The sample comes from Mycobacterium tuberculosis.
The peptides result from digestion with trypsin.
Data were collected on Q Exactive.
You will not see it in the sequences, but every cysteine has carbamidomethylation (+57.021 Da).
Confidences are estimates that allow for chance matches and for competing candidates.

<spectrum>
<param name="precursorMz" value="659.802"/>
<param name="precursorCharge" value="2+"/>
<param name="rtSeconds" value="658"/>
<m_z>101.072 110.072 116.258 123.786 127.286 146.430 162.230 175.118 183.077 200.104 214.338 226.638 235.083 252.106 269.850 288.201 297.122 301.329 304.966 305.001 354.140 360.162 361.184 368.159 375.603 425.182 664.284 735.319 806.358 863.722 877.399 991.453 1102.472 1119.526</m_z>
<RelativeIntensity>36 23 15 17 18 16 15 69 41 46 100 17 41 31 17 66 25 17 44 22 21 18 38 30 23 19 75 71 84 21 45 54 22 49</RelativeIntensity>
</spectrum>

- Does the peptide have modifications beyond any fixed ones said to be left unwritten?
  No, nothing to report.

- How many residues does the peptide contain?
  13 residues in total.

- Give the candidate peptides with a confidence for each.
  AQQNAAASTDADR, 0.99

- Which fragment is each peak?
  imm(Q) (101.07), y1 (175.12), b2-17 (183.08), b2 (200.10), y3 (361.18), b4-17 (425.18), y6 (664.28), y7 (735.32), y8 (806.36), y9 (877.40), y10 (991.45), y11-17 (1102.47)

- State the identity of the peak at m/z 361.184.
  The ion y3 accounts for m/z 361.184: the last 3 residues (ADR), charge 1+.